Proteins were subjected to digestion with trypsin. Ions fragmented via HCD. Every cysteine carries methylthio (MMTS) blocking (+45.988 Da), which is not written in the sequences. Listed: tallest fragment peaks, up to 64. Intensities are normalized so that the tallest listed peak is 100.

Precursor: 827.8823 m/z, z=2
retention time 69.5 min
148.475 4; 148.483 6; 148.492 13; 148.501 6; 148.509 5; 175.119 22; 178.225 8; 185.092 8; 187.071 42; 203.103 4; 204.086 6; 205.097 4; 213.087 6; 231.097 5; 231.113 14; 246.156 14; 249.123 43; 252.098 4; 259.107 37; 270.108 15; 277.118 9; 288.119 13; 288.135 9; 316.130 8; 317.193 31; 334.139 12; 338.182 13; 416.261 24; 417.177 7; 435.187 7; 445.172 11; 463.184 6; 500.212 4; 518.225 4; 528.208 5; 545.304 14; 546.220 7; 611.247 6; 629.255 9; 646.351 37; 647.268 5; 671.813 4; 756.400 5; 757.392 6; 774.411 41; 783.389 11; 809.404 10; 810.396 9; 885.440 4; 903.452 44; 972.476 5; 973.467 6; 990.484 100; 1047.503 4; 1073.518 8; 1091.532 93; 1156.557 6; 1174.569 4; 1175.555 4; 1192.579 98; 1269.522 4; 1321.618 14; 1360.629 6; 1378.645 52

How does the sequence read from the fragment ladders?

Precursor m/z = 827.8823, charge = 2+, neutral mass = 1653.750 Da.

y ions, from the C-terminus, starting at water plus a proton (19.018):
y1 175.119: +156.101 = R
y2 246.156: +71.037 = A
y3 317.193: +71.037 = A
y4 416.261: +99.068 = V
y5 545.304: +129.043 = E
y6 646.351: +101.047 = T
y7 774.411: +128.060 = Q
y8 903.452: +129.041 = E
y9 990.484: +87.032 = S
y10 1091.532: +101.048 = T
y11 1192.579: +101.047 = T
y12 1321.618: +129.039 = E
y13 1378.645: +57.027 = G
Intact peptide (MH+) less the final y ion: 276.11 = maybe E + F; order not shown

b ladder as read from the N-terminus, with a proton (1.007) as the base:
b2 277.118: +276.111 = maybe E + F; order not shown
b3 334.139: +57.021 = G
b4 463.184: +129.045 = E

The steps fix [276.111 Da]GETTSEQTEVAAR, where a mass stands for residues that they leave open.

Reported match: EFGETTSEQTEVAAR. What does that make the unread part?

276.111 Da is EF, whose residues add up to 276.111.
Whole peptide: calculated 1653.748 Da, measured 1653.750.

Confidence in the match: 99%
Annotation:
  175.12 y1
  246.16 y2
  317.19 y3
  416.26 y4
  545.30 y5
  646.35 y6
  774.41 y7
  903.45 y8
  990.48 y9
  1091.53 y10
  1192.58 y11
  1321.62 y12
  1378.65 y13
  277.12 b2
  334.14 b3
  463.18 b4
  756.40 y7-18
  885.44 y8-18
  972.48 y9-18
  973.47 y9-17
  1073.52 y10-18
  1174.57 y11-18
  1175.56 y11-17
  1360.63 y13-18
  259.11 b2-18
  316.13 b3-18
  445.17 b4-18
  546.22 b5-18
  647.27 b6-18
  249.12 a2
  435.19 a4
  185.09 internal TT-18
  187.07 internal GE
  203.10 internal TT
  205.10 internal FG
  213.09 internal ET-18
  231.10 internal ET
  270.11 internal GET-18
  288.12 internal GET